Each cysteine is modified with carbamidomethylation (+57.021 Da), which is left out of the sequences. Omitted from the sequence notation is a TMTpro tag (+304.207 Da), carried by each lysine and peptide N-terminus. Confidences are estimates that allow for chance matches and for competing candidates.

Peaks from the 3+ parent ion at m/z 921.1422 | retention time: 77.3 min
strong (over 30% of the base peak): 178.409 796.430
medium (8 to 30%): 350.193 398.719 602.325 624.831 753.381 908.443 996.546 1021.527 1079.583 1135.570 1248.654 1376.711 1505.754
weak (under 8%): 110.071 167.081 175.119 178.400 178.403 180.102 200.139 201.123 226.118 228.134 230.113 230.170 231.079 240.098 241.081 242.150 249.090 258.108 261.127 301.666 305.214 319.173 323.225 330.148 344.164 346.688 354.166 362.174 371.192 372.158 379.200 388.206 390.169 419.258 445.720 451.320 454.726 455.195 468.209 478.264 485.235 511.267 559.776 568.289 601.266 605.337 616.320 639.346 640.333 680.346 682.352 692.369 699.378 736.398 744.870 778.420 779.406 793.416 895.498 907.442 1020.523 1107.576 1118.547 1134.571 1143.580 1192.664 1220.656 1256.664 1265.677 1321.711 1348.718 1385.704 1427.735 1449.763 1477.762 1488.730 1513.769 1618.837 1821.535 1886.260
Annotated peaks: 175.119: y1 +R, 319.173: y3 +SG, 602.325: y6 +PSV, 301.666: y6^2+, 699.378: y7 +P, 350.193: y7^2+, 796.430: y8 +P, 398.719: y8^2+, 895.498: y9 +V, 996.546: y10 +T, 1143.580: y11 +M(ox), 1256.664: y12 +I, 1385.704: y13 +E, 1513.769: y14 +Q, 419.258: b1 +N, 605.337: b2 +W, 692.369: b3 +S, 793.416: b4 +T, 908.443: b5 +D, 1021.527: b6 +L, 1135.570: b7 +N, 1248.654: b8 +I, 1376.711: b9 +Q, 1505.754: b10 +E, 1618.837: b11 +I, 682.352: y7-NH3, 778.420: y8-H2O, 779.406: y8-NH3, 1079.583: y11-CH4SO, 1192.664: y12-CH4SO, 1321.711: y13-CH4SO, 1449.763: y14-CH4SO, 1118.547: b7-NH3, 1488.730: b10-NH3, 1107.576: a7, 1220.656: a8, 1348.718: a9, 1477.762: a10, 200.139: internal LN-CO, 201.123: internal TV, 228.134: internal LN, 230.113: internal QE-CO, 231.079: internal M(ox)T-H2O, 240.098: internal QE-H2O, 242.150: internal IQ, 249.090: internal M(ox)T, 258.108: internal QE, 261.127: internal IM(ox), 344.164: internal IM(ox)T-H2O, 362.174: internal IM(ox)T, 371.192: internal IQE, 372.158: internal EIM(ox)-H2O, 379.200: internal PPPS, 390.169: internal EIM(ox), 478.264: internal PPPSV, 485.235: internal NIQE, 305.214: tag ion
Proposed peptides:
#1 NWSTDLNIQEIM(ox)TVPPPSVSGR (99%)
Chemical formula: C114[13C]7H194N30[15N]2O39S
Calculated monoisotopic mass: 2760.4077 Da
Error: -1.1 ppm
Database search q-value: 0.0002
Organism: Homo sapiens
Precursor neutral mass: 2760.405 Da
Stretches of unproven order: P17-V19, S20-G21

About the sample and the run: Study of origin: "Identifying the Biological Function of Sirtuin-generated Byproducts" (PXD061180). The sample material stems from Homo sapiens. The sample: strain: HCT116; material: cell lysate; extract: soluble fraction after 48-58 °C heat gradient; multiplexed treatments: water control, O-acetyl-ADP-ribose, ADP-ribose, nicotinamide, NAD, AMP (1 mM each). The peptides come from proteins digested with trypsin. Acquisition: HCD on Orbitrap Fusion Lumos.